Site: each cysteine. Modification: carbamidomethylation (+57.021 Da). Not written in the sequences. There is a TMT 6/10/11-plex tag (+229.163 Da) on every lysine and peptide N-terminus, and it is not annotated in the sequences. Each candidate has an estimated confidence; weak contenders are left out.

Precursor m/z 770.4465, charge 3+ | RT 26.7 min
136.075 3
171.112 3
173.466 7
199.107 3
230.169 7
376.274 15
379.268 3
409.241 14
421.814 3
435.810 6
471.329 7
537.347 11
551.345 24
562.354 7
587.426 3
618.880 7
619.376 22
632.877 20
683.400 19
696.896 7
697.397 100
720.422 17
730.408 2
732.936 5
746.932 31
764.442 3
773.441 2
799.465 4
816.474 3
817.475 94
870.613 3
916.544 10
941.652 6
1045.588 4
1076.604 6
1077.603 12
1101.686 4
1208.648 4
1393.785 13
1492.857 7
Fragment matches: 136.075 = immonium Y; 171.112 = int LG; 199.107 = int PT; 230.169 = tag ion; 376.274 = y1; 379.268 = b3²⁺; 409.241 = y5²⁺; 435.810 = b4²⁺; 471.329 = b5²⁺; 551.345 = b6²⁺; 562.354 = y2; 587.426 = b1; 619.376 = y3; 632.877 = b7²⁺; 697.397 = b8²⁺; 720.422 = y4; 746.932 = b9²⁺; 764.442 = p-H2O³⁺; 799.465 = y5-H2O; 817.475 = y5; 870.613 = b4; 916.544 = y6; 941.652 = b5; 1045.588 = y7; 1101.686 = b6; 1208.648 = y8; 1393.785 = b8; 1492.857 = b9
Sequence: KLGLACYEVPTGWK
Reliability: very strong, 99%
Molecular formula: C99[13C]12H176N21[15N]3O26S | Mass error: -2.0 ppm | Observed mass: 2308.318 Da | Order taken from the database: L2-G3

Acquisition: Origin (species): Thermochaetoides thermophila. Sample conditions: strain: CGMCC 3.17990; material: mycelium; medium: CCM medium; time: 3 days growth; temperature: 30, 50 and 55 °C mixed in one TMT set; fraction: 7. Protease: trypsin. Acquisition details: instrument Q Exactive Plus, fragmentation HCD.